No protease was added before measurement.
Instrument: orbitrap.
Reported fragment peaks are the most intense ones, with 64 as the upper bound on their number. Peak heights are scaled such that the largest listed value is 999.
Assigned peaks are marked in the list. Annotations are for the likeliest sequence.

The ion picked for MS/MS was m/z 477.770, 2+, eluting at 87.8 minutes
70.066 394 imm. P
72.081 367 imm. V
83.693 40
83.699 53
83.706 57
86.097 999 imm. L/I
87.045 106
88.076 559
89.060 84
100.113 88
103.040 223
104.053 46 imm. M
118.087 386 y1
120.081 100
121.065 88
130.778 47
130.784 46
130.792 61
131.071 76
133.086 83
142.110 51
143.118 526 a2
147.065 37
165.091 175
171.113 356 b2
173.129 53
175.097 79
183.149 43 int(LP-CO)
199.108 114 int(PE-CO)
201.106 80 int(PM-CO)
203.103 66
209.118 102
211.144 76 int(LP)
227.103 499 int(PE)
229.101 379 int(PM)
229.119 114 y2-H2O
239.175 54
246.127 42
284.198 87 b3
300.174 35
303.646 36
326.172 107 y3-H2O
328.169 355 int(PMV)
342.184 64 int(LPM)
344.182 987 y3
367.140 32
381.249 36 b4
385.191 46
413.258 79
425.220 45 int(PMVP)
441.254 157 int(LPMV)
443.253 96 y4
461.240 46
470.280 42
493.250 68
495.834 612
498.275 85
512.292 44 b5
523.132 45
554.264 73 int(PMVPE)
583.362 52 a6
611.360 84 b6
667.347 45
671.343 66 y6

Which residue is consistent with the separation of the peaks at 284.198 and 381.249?
The difference is 97.051, which corresponds to proline (P), residue mass 97.053.

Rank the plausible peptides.
GILPMVPEV
Reliability: 99%

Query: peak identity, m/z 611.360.
The m/z 611.360 peak is b6, meaning the first 6 residues (GILPMV), charge 1+.

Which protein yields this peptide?
Double-stranded RNA-binding protein Staufen homolog 1 (STAU1, O95793), residues 416 to 424.

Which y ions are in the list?
y1, y3, y4 and y6.

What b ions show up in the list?
b2, b3, b4, b5 and b6.